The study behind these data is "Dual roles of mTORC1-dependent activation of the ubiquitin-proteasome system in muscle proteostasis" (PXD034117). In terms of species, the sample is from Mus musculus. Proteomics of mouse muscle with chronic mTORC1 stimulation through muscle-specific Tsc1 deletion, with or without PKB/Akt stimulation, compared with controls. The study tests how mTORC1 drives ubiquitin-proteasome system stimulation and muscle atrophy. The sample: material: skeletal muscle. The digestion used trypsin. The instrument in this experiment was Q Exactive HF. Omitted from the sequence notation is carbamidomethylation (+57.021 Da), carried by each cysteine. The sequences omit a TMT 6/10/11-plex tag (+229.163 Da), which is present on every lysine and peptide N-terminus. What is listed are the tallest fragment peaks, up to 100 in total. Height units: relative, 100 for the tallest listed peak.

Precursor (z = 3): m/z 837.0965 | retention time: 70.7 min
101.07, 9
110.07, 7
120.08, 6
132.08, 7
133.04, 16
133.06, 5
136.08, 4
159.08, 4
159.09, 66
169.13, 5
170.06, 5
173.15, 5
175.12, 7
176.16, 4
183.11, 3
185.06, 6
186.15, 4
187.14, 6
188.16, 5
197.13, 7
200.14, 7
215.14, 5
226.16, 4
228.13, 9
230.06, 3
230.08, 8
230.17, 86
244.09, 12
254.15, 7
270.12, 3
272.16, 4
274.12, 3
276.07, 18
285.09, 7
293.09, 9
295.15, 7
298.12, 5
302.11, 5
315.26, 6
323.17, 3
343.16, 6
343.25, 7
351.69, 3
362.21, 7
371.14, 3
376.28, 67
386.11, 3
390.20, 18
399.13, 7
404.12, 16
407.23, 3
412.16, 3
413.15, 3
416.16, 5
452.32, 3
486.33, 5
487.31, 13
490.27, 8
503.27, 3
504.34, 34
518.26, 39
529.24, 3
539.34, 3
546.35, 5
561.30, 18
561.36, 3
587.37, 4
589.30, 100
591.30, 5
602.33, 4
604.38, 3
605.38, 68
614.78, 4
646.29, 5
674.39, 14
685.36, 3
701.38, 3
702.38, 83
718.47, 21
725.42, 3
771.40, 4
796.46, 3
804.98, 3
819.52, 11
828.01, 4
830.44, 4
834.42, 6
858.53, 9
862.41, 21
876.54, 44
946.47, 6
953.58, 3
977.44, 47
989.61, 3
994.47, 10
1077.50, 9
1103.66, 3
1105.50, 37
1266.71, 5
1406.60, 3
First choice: CQAICDQWDNLGTLTQK
P(correct): 0.99
Molecular formula: C101[13C]8H175N27[15N]2O34S2
Calculated mass: 2508.2507 Da
Error: +6.8 ppm
Matched intensity: 80%
Bond coverage: 15 of 16
Species: Mus musculus
Observed mass: 2508.268 Da
Order not shown by the fragments: W8-D9
Peak labels: 589.30 b3, 230.17 cleaved tag, 702.38 b4, 605.38 y3, 376.28 y1, 159.09 W immonium, 977.44 b6, 876.54 y6, 518.26 b2, 1105.50 b7, 504.34 y2, 718.47 y4, 862.41 b5, 390.20 b1, 561.30 a3, 276.07 CD internal, 404.12 CDQ internal, 133.04 C(cam) immonium, 674.39 a4, 487.31 y2-NH3, 244.09 DQ internal, 819.52 y5, 101.07 Q immonium, 858.53 y6-H2O, 1077.50 a7, 228.13 NL internal, 490.27 a2, 230.08 DN internal, 254.15 LGT-H2O internal, 362.21 a1, 200.14 NL-CO internal, 197.13 TL-H2O internal, 834.42 a5, 343.16 DNL internal, 187.14 TL-CO internal, 302.11 WD internal, 215.14 TL internal, 486.33 y2-H2O, 416.16 WDN internal, 272.16 LGT internal, 587.37 y3-H2O, 159.08 GT internal, 274.12 IC internal, 1406.60 b9, 1103.66 y8, 529.24 WDNL internal, 989.61 y7